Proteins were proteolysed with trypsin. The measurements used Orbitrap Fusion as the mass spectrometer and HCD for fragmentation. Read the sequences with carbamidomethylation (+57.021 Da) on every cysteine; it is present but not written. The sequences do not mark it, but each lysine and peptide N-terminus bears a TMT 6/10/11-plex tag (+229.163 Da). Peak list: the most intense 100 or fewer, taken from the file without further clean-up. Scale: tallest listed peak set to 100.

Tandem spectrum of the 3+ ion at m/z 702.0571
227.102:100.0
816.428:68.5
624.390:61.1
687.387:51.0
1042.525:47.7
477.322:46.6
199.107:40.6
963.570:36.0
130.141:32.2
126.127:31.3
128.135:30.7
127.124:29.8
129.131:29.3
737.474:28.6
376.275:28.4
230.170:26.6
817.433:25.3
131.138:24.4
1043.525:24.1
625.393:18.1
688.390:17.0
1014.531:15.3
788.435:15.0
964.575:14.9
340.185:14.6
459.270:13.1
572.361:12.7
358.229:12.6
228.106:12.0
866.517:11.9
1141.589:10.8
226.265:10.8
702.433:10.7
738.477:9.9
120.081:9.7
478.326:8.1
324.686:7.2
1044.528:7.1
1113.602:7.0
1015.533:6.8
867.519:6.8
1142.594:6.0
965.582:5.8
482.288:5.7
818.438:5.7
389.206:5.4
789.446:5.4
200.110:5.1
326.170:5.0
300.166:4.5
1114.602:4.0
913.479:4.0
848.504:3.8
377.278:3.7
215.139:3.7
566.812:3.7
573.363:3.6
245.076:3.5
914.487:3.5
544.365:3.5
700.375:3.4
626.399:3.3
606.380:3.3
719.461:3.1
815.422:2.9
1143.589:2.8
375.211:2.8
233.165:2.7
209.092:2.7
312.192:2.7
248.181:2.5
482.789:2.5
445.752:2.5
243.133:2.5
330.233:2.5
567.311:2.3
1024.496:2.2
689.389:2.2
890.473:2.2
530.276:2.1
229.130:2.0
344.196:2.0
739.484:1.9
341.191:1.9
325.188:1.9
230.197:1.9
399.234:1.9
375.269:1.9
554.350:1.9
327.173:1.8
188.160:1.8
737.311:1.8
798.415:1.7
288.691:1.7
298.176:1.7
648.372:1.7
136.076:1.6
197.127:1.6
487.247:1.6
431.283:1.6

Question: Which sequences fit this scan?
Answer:
1. QTLDEPEVPEIFTK 99%

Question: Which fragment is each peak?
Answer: 120.081 [Imm-F], 126.127 [reporter ion], 127.124 [reporter ion], 128.135 [reporter ion], 129.131 [reporter ion], 130.141 [reporter ion], 131.138 [reporter ion], 197.127 [internal-VP], 199.107 [internal-EP-CO], 200.110 [internal-EP-CO iso1], 209.092 [internal-EP-H2O], 215.139 [internal-TL], 227.102 [internal-EP], 228.106 [internal-EP iso1], 230.170 [intact tag], 243.133 [internal-EI], 245.076 [internal-DE], 326.170 [internal-PEV], 327.173 [internal-PEV iso1], 330.233 [a1], 340.185 [internal-PEI], 341.191 [internal-PEI iso1], 358.229 [b1], 376.275 [y1], 377.278 [y1 iso1], 431.283 [a2], 477.322 [y2], 478.326 [y2 iso1], 482.288 [y6^2], 482.789 [y6^2 iso1], 544.365 [a3], 554.350 [b3-H2O], 572.361 [b3], 573.363 [b3 iso1], 606.380 [y3-H2O], 624.390 [y3], 625.393 [y3 iso1], 626.399 [y3 iso2], 687.387 [b4], 688.390 [b4 iso1], 689.389 [b4 iso2], 719.461 [y4-H2O], 737.474 [y4], 738.477 [y4 iso1], 739.484 [y4 iso2], 788.435 [a5], 789.446 [a5 iso1], 798.415 [b5-H2O], 816.428 [b5], 817.433 [b5 iso1], 818.438 [b5 iso2], 848.504 [y5-H2O], 866.517 [y5], 867.519 [y5 iso1], 913.479 [b6], 914.487 [b6 iso1], 963.570 [y6], 964.575 [y6 iso1], 965.582 [y6 iso2], 1014.531 [a7], 1015.533 [a7 iso1], 1042.525 [b7], 1043.525 [b7 iso1], 1044.528 [b7 iso2], 1113.602 [a8], 1114.602 [a8 iso1], 1141.589 [b8], 1142.594 [b8 iso1], 1143.589 [b8 iso2]

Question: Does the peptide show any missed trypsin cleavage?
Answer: None were missed.

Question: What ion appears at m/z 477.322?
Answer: m/z 477.322 is assigned as y2, that is, the last 2 residues (TK), charge 1+.

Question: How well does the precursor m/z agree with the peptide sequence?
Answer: The theoretical m/z is 702.0575, which gives an error of -0.5 ppm.

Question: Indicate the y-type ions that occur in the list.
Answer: y1, y2, y3, y4, y5 and y6.